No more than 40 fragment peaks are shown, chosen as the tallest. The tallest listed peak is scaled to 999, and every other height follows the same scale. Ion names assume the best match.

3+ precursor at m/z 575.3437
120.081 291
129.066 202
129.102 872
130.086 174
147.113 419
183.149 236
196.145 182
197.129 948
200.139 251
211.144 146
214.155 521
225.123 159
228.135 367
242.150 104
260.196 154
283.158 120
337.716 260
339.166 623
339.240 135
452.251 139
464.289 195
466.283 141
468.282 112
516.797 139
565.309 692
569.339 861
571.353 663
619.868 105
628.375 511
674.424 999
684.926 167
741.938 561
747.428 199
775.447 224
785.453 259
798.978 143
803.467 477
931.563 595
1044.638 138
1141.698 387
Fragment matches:
  120.081 F immonium
  129.102 y1-H2O
  130.086 y1-NH3
  147.113 y1
  183.149 internal PL-CO
  200.139 internal IN-CO
  211.144 internal PL
  214.155 a2
  225.123 b2-NH3
  228.135 internal IN
  242.150 b2
  260.196 y2
  337.716 y6++
  339.166 b3-NH3
  339.240 internal PLK
  452.251 b4-NH3
  464.289 y4
  466.283 y8++
  468.282 internal PLKE
  516.797 b9-H2O++
  565.309 b5-H2O
  569.339 prec-H2O+++
  571.353 y10++
  628.375 y11++
  674.424 y6
  741.938 y13++
  775.447 b7-H2O
  785.453 y7-H2O
  803.467 y7
  931.563 y8
  1044.638 y9
  1141.698 y10
Best candidate: QINLNPLKEPLGFIK
Chance of being right: 0.99
Competing matches: none
Formula: C81H134N20O21
Error: +3.5 ppm
Intensity explained: 85%
Cleavages seen: 10 of 14
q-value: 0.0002
From protein: Synaptophysin-like protein 1 (Sypl1, O09117)
Protein positions: 23-37
Cleavage: one end was not made by the enzyme

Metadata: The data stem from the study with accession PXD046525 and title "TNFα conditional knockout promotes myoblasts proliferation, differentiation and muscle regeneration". Species of origin: Mus musculus. Sample conditions: material: primary myoblasts; genotype: floxed control (Tnf flox); time: 2 days differentiation; extract: cytoplasmic protein fraction. Protease used: trypsin. Tandem mass spectra were obtained on Orbitrap Exploris 480 by means of HCD fragmentation.